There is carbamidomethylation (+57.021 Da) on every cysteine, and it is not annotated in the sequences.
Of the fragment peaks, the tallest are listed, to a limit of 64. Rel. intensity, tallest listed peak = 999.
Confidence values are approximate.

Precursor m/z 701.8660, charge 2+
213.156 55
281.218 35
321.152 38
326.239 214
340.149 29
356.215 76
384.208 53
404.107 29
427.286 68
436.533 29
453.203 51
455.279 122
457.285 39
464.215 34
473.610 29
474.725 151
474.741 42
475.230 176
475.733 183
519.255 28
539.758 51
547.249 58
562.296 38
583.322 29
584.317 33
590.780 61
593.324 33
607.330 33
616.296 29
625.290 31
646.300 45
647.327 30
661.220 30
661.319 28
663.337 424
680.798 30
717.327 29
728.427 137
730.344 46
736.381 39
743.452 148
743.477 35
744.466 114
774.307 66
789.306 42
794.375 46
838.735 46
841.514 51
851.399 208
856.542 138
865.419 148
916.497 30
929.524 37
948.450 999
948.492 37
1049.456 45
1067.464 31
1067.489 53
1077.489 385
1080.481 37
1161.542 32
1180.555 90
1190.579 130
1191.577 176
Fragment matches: y3 +YDR = 453.20; y5 +PL = 663.34; y6 +M = 794.38; y7 +G = 851.40; y8 +P = 948.45; y8++ = 474.73; y9 +E = 1077.49; y10 +I = 1190.58; b2 +VI = 213.16; b3 +I = 326.24; b4 +E = 455.28; y5-NH3 = 646.30; a4 = 427.29; int(IIE) = 356.22; y8++ isotope = 475.23; y8++ 2nd isotope = 475.73; y10 isotope = 1191.58
Putative peptide: VIIEPGMPLYDR
Reliability: 0.99
Chemical formula: C64H103N15O18S; Mass error: -10.8 ppm; Bond coverage: 7 of 11; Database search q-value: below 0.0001; Neutral mass: 1401.717 Da; Residues the ladder does not order: V1-I2, P8-L9, Y10-R12

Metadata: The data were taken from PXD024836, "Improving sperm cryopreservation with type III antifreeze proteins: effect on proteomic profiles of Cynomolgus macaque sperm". Protein cleavage by trypsin. For these measurements the instrument was timsTOF Pro.